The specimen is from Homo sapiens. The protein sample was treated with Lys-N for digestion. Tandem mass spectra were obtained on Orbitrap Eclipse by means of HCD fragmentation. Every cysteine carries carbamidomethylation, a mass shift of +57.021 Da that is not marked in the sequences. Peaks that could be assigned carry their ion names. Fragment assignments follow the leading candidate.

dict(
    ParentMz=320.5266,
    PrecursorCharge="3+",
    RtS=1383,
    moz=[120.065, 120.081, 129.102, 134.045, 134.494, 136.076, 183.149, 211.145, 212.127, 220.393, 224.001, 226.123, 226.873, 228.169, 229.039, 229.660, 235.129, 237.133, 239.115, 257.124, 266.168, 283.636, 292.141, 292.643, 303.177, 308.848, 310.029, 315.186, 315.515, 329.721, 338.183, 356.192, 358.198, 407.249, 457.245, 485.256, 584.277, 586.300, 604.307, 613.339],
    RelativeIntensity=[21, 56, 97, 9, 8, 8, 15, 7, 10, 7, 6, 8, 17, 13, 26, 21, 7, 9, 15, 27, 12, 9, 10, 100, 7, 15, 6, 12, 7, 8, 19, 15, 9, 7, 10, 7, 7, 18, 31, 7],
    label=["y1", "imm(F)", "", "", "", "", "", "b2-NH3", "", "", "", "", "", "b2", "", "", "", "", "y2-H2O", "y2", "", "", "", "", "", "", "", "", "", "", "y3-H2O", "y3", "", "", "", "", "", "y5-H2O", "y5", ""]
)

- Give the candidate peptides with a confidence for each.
  1. KVKFTVHT - 0.99

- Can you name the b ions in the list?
  b2.

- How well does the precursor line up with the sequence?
  Computed m/z 320.5273, giving -2.1 ppm error.

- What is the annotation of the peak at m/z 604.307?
  m/z 604.307 is labelled y5, which refers to the last 5 residues (FTVHT), charge 1+.